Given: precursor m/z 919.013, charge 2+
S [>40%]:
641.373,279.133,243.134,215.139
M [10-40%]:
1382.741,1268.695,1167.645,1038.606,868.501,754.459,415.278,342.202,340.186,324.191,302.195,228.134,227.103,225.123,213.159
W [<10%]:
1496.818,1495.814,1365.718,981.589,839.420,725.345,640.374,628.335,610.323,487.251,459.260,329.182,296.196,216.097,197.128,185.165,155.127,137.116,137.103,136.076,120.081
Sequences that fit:
1) ELVLNTEGINLPELFK(+8.01), probability 99%
Elemental formula: C78[13C]6H137N17[15N]2O26
Backbone bonds with an ion: 13 of 15
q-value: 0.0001
Organism: Homo sapiens
Residues the ladder does not order: E1-L2, P12-E13
Annotation:
155.127  y1
302.195  y2
415.278  y3
641.373  y5
754.459  y6
868.501  y7
981.589  y8
1038.606  y9
1167.645  y10
1268.695  y11
1382.741  y12
1495.814  y13
243.134  b2
342.202  b3
137.116  y1-H2O
1365.718  y12-NH3
225.123  b2-H2O
324.191  b3-H2O
839.420  b8-NH3
215.139  a2
185.165  LV-CO internal
213.159  LV internal
216.097  NT internal
227.103  PE internal
228.134  LN internal
329.182  LNT internal
340.186  LPE internal
487.251  PELF internal
120.081  imm F
1496.818  y13 13C

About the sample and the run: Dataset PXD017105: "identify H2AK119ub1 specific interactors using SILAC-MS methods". Material from Homo sapiens was analysed. Experimental condition: strain: HEK293T; material: nuclear extract pull-down; extract: mononucleosome pull-down, in-gel digest; bait: H2AK119ub1 mononucleosome and unmodified H2A mononucleosome mixed. Protease used: trypsin. Instrument: Q Exactive (fragmentation by HCD).